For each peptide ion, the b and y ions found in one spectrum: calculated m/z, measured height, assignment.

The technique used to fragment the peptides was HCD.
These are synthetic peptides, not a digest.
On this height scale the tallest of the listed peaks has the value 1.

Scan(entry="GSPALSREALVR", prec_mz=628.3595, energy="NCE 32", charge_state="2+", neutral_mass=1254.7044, mz=[1081.6000,982.5316,869.4476,798.4105,556.3328,491.7694,458.3085,426.2347,415.7458,387.2714,313.1506,274.1874,242.1135,175.1190], intensity=[0.64,0.29,0.10,0.16,0.35,0.05,0.27,0.07,0.09,0.07,0.16,0.06,0.09,1.00], assignment=["b11","b10","b9","b8","y10++","b10++","y4","b5","y7++","y3","b4","y2","b3","y1"])

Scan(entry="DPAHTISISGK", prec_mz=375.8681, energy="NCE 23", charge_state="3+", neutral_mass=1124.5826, mz=[722.3468,705.4141,635.3148,604.3665,522.2307,505.7851,491.2824,457.2587,421.7402,421.1830,404.2504,361.6770,353.2107,318.1610,302.6869,291.1663,284.1241,261.6190,246.1448,213.0870,204.1343,202.6288,147.1128,146.0868], intensity=[0.10,0.10,0.04,0.06,0.20,0.29,1.00,0.49,0.12,0.05,0.27,0.10,0.01,0.04,0.02,0.66,0.01,0.06,0.12,0.06,0.10,0.06,0.07,0.02], assignment=["b7","y7","b6","y6","b5","y10++","y5","y9++","y8++","b4","y4","b7++","y7++","b6++","y6++","y3","b3","b5++","y5++","b2","y2","y4++","y1","y3++"])

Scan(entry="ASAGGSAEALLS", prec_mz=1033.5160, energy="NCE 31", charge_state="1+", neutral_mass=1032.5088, mz=[815.3893,702.3053,631.2682,502.2256,431.1885,344.1565], intensity=[0.54,1.00,0.78,0.23,0.35,0.18], assignment=["b10","b9","b8","b7","b6","b5"])

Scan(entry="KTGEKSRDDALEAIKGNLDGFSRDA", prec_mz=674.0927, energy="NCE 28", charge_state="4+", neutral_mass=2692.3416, mz=[1051.4803,855.7562,838.9338,822.0736,803.4152,767.3318,757.8941,701.3521,682.3519,681.3553,665.8335,652.3049,590.2913,509.2516], intensity=[0.40,1.00,0.20,0.60,0.20,0.60,0.40,0.60,0.20,0.60,0.60,0.80,0.40,0.20], assignment=["y10","y24+++","y16++","y23+++","y15++","y7","b14++","b13++","y13++","b19+++","b12++","y6","y11++","b9++"])

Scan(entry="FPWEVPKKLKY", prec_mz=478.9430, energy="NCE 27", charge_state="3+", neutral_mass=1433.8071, mz=[1004.6139,875.5713,776.5029,659.3188,644.3766,627.3739,595.8502,560.2504,551.3552,502.8106,438.2893,423.2602,388.7551,310.1761,245.1284,182.0812], intensity=[0.06,0.06,0.17,0.03,1.00,0.05,0.60,0.05,0.05,0.05,0.06,0.02,0.06,0.05,0.08,0.10], assignment=["y8","y7","y6","b5","y10++","b10++","y9++","b4","y4","y8++","y7++","y3","y6++","y2","b2","y1"])

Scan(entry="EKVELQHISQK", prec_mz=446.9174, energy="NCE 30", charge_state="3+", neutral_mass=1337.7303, mz=[982.5316,864.4574,853.4890,740.4050,727.3985,612.3464,605.3511,599.3399,596.8196,541.3036,532.7904,491.7694,486.2558,475.2875,432.7323,427.2481,370.7061,362.2034,357.2133,306.6768,275.1714,258.1448,147.1128], intensity=[0.08,0.04,0.24,0.18,0.04,0.69,0.07,0.05,0.07,0.80,0.17,0.48,0.05,0.63,0.06,0.43,0.06,1.00,0.12,0.34,0.08,0.18,0.45], assignment=["y8","b7","y7","y6","b6","y5","y10++","b5","b10++","y9++","b9++","y8++","b4","y4","b7++","y7++","y6++","y3","b3","y5++","y2","b2","y1"])

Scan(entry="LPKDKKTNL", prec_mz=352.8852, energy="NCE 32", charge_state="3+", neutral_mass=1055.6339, mz=[846.5043,718.4094,603.3824,475.2875,472.2822,463.2769,454.2660,423.7558,355.7316,347.1925,302.1949,246.1448,211.1441,132.1019], intensity=[0.54,0.75,0.31,0.39,1.00,0.16,0.08,0.37,0.02,0.04,0.02,0.10,0.04,0.25], assignment=["y7","y6","y5","y4","y8++","b8++","b4","y7++","b6++","y3","y5++","y2","b2","y1"])

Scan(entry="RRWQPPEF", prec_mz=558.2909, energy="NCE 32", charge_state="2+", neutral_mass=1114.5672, mz=[959.4734,627.3474,499.2888,489.2344,475.7514,411.2301,392.1816,362.7037,314.1773,313.2095,166.0863], intensity=[0.02,0.23,0.06,1.00,0.56,0.07,0.22,0.15,0.05,0.05,0.09], assignment=["y7","b4","b3","y4","b7++","b6++","y3","b5++","b4++","b2","y1"])

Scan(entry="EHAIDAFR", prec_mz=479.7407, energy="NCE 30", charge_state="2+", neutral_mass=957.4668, mz=[692.3726,621.3355,508.2514,415.2194,393.2245,338.1459,322.1874,267.1088,226.1186,175.1190], intensity=[1.00,0.35,0.31,0.30,0.27,0.18,0.04,0.39,0.02,0.13], assignment=["y6","y5","y4","y7++","y3","b3","y2","b2","b4++","y1"])

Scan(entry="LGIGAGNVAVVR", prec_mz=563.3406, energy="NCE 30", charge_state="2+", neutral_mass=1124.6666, mz=[1012.5898,955.5684,842.4843,785.4628,714.4257,682.3882,657.4042,543.3613,506.7986,478.2878,469.2769,444.2929,421.7458,412.2554,373.2558,341.2183,284.1969,274.1874,175.1190,171.1128], intensity=[0.11,0.05,1.00,0.24,0.46,0.01,0.09,0.09,0.03,0.14,0.02,0.21,0.03,0.03,0.06,0.04,0.05,0.06,0.07,0.13], assignment=["y11","y10","y9","y8","y7","b8","y6","y5","y11++","y10++","b6","y4","y9++","b5","y3","b4","b3","y2","y1","b2"])

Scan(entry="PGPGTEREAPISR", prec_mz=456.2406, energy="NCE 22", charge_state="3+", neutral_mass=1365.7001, mz=[635.3309,606.8202,155.0815], intensity=[1.00,0.80,0.20], assignment=["y12++","y11++","b2"])